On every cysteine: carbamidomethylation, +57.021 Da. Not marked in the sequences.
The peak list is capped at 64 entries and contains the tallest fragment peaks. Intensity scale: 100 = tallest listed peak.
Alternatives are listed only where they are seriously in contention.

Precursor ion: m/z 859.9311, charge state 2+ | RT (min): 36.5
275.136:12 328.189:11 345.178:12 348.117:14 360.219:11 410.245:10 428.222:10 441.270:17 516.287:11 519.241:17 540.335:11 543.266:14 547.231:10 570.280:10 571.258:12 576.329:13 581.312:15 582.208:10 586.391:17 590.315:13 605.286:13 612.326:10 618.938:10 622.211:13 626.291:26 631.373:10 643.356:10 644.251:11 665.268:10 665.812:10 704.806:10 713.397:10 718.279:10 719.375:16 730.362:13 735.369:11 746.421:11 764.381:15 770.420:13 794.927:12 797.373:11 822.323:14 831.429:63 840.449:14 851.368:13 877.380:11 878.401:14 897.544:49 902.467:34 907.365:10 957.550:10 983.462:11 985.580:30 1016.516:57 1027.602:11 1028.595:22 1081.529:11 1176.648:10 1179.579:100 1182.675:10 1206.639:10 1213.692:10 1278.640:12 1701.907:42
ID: ASM[+31.9898]GQDLSPVDLINVK
P(correct): 35%
Ion assignments: y3 360.219, y10-H2O(2+) 540.335, y5 586.391, b6 622.211, b7-NH3 718.279, b8 822.323, y8 897.544

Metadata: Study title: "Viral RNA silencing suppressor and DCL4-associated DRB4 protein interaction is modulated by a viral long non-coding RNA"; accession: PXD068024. Sample organism: Nicotiana benthamiana. The protein sample was treated with trypsin for digestion.